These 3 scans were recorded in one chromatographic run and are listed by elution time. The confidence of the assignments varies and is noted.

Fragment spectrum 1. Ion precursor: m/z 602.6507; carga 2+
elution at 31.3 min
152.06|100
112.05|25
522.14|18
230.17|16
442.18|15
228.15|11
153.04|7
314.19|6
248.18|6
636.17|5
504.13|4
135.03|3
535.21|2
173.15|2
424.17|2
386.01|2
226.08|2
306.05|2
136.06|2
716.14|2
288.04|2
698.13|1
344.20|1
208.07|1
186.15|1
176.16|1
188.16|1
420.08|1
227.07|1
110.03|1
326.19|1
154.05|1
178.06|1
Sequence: unidentified

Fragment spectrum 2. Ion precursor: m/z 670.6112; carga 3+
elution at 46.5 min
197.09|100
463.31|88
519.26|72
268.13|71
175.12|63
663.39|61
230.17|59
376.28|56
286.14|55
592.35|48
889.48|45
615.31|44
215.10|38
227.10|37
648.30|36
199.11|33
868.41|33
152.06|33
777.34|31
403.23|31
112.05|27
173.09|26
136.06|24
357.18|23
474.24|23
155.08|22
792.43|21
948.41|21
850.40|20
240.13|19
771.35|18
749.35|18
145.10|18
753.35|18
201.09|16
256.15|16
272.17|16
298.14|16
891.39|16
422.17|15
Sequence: (ac)-ATAAETS(ph)AS(ph)EPEAESK(tmt)
ID confidence: 0.40
Lower-ranked matches: (ac)-ATAAET(ph)S(ph)ASEPEAESK(tmt) (0.30); (ac)-ATAAET(ph)SAS(ph)EPEAESK(tmt) (0.30)
These differ only in where the modification sits.
Source protein: Spliceosome associated factor 3, U4/U6 recycling protein (SART3, Q15020)
Fragment ions, assuming the first:
145.10 → internal TA-CO
155.08 → internal TA-H2O
173.09 → internal TA
197.09 → b2-H2O
199.11 → internal EP-CO
201.09 → internal AE
215.10 → b2
227.10 → internal EP
230.17 → cleaved tag
268.13 → b3-H2O
286.14 → b3
298.14 → internal PEA
357.18 → b4
376.28 → y1
463.31 → y2
592.35 → y3
663.39 → y4
792.43 → y5
889.48 → y6

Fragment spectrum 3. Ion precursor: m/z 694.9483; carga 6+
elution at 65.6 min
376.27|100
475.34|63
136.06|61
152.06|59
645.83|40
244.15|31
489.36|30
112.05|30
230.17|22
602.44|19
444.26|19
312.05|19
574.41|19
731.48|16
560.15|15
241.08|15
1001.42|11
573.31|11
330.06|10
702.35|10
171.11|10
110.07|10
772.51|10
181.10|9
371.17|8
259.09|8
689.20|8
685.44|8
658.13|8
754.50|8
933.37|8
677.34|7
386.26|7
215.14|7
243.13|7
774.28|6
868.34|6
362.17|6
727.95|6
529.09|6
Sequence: (tmt)-VDEEDS(ph)DEESHHDEM(ox)S(ph)EQEEELEDDPTVVK(tmt)
ID confidence: 0.65
Lower-ranked matches: (tmt)-VDEEDS(ph)DEES(ph)HHDEM(ox)SEQEEELEDDPTVVK(tmt) (0.10); (tmt)-VDEEDSDEES(ph)HHDEM(ox)S(ph)EQEEELEDDPTVVK(tmt) (0.10); another sequence or form (0.15)
These differ only in where the modification sits.
Source protein: Mitochondrial transcription rescue factor 1 (MTRES1, Q9P0P8)
Fragment ions, assuming the first:
110.07 → immonium H
230.17 → cleaved tag
376.27 → y1
444.26 → b2
475.34 → y2
573.31 → b3
574.41 → y3
702.35 → b4
754.50 → y5-H2O
772.51 → y5
868.34 → b13-H3PO4^2+
1001.42 → b7-H3PO4

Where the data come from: This sample is of Homo sapiens origin. The study asks how pancreatic cancer cells adapt to pharmacologic inhibition of the amino acid transporter LAT1. MIA PaCa-2 cells were treated with the LAT1 inhibitor JPH203, and a second experiment combined it with the AKT inhibitor MK-2206. Each experiment is one TMT-multiplexed set: the phosphoproteomics set was enriched by IMAC and run as several fractions, and the combination set was run as two runs. Enzyme used for proteolysis: trypsin. Spectra were acquired on Q Exactive.